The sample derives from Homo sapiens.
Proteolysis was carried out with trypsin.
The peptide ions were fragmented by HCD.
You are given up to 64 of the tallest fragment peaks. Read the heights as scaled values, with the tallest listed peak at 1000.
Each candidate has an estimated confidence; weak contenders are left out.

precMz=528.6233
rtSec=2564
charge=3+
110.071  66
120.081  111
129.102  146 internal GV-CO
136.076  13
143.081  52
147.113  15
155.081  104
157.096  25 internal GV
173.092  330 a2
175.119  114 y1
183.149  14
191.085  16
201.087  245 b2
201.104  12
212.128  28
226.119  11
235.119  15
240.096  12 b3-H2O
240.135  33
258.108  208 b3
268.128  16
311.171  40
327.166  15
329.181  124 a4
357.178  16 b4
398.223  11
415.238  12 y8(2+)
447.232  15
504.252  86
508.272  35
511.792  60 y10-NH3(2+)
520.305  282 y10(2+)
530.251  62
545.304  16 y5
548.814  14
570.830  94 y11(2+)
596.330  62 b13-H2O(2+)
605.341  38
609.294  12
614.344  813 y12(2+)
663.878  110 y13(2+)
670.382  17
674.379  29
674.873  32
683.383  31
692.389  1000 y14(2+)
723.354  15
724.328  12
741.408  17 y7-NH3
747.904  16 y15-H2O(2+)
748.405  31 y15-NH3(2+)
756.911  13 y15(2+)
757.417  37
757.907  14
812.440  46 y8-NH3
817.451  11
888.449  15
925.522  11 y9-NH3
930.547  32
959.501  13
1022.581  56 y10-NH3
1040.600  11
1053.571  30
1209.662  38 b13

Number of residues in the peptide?
16 residues in total.

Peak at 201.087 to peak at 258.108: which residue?
Taking the difference yields 57.021, in agreement with glycine (G), residue mass 57.021.

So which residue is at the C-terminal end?
That is arginine (R).

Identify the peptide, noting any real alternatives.
AEGVSTPLAGRGLAER
Conf.: secure, 99%